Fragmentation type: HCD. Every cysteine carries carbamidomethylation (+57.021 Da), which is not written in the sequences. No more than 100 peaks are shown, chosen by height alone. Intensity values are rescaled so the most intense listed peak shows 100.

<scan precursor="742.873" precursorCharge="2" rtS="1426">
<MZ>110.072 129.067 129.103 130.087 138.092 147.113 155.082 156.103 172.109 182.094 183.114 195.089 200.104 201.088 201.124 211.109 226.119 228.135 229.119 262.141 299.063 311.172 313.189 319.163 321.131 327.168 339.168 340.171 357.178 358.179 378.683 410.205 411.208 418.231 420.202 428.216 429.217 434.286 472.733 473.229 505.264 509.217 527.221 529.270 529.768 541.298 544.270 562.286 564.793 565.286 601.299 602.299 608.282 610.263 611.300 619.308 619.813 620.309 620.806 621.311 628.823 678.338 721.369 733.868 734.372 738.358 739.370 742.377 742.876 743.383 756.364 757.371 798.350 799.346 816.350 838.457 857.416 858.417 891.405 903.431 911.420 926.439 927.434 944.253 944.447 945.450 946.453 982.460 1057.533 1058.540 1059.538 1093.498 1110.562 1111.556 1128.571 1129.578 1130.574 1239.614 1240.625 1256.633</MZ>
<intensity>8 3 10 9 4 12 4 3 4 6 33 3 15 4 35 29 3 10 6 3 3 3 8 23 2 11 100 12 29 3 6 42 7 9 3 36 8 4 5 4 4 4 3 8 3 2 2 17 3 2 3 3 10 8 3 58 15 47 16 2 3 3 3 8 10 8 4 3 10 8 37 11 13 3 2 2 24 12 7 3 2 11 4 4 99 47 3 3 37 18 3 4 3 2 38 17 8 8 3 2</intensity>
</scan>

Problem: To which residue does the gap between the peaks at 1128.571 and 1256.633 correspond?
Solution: The gap amounts to 128.062; the matching residue is glutamine (Q) at residue mass 128.059.

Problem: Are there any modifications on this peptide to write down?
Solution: No, none.

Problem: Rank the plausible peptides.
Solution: EVQAISTHGGSVGDK [very strong, 99%]

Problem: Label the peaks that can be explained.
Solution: 110.072 imm H; 129.103 y(1)-H2O+; 130.087 y(1)-NH3+; 147.113 y(1)+; 172.109 internal QA-CO; 195.089 internal HG; 200.104 internal QA; 201.124 a(2)+; 211.109 b(2)-H2O+; 228.135 internal VQ; 229.119 b(2)+; 262.141 y(2)+; 313.189 internal QAI; 319.163 y(3)+; 339.168 b(3)-H2O+; 340.171 b(3)-H2O+ iso1; 357.178 b(3)+; 358.179 b(3)+ iso1; 378.683 y(8)++; 410.205 b(4)-H2O+; 411.208 b(4)-H2O+ iso1; 418.231 y(4)+; 420.202 y(9)-H2O++; 428.216 b(4)+; 429.217 b(4)+ iso1; 505.264 y(5)+; 529.270 y(11)++; 529.768 y(11)++ iso1; 541.298 b(5)+; 544.270 y(6)-H2O+; 562.286 y(6)+; 564.793 y(12)++; 601.299 y(7)-H2O+; 619.308 y(7)+; 620.309 y(7)+ iso1; 621.311 y(7)+ iso2; 628.823 y(13)++; 733.868 precursor-H2O++; 734.372 precursor-H2O++ iso1; 738.358 y(8)-H2O+; 742.876 precursor++; 743.383 precursor++ iso1; 756.364 y(8)+; 757.371 y(8)+ iso1; 857.416 y(9)+; 858.417 y(9)+ iso1; 926.439 y(10)-H2O+; 927.434 y(10)-H2O+ iso1; 944.447 y(10)+; 945.450 y(10)+ iso1; 946.453 y(10)+ iso2; 1057.533 y(11)+; 1058.540 y(11)+ iso1; 1059.538 y(11)+ iso2; 1110.562 y(12)-H2O+; 1111.556 y(12)-H2O+ iso1; 1128.571 y(12)+; 1129.578 y(12)+ iso1; 1130.574 y(12)+ iso2; 1256.633 y(13)+

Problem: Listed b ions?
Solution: b2, b3, b4 and b5.

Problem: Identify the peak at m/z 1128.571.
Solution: For m/z 1128.571, the assignment is y(12)+: the last 12 residues (AISTHGGSVGDK), charge 1+.